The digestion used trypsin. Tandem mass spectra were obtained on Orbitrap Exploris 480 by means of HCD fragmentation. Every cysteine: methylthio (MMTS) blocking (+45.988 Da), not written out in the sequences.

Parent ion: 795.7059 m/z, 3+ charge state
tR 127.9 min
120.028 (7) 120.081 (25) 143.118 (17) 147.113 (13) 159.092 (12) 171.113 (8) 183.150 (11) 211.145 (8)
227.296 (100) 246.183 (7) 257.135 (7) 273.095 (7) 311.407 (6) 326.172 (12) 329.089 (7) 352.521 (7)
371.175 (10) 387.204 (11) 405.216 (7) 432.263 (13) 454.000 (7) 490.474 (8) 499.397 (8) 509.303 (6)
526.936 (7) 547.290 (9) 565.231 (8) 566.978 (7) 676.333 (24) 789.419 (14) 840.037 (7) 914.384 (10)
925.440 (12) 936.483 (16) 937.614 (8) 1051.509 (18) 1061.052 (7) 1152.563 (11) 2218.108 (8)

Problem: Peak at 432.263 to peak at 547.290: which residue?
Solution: Here the gap is 115.027, a match for aspartate (D) with its residue mass of 115.027.

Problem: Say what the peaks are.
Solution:
* 147.11 = y1+ +K
* 246.18 = y2+ +V
* 432.26 = y3+ +W
* 547.29 = y4+ +D
* 676.33 = y5+ +E
* 789.42 = y6+ +I
* 936.48 = y7+ +F
* 1051.51 = y8+ +D
* 1152.56 = y9+ +T
* 925.44 = y16++
* 171.11 = b2+ +GL
* 371.18 = b4-H2O+
* 143.12 = a2+
* 183.15 = PL-CO internal
* 211.15 = PL internal
* 326.17 = PLD internal
* 120.08 = F immonium
* 159.09 = W immonium

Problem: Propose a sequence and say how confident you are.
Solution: GLMSFPLDGNNSTDFIEDWVK
Probability correct: 99%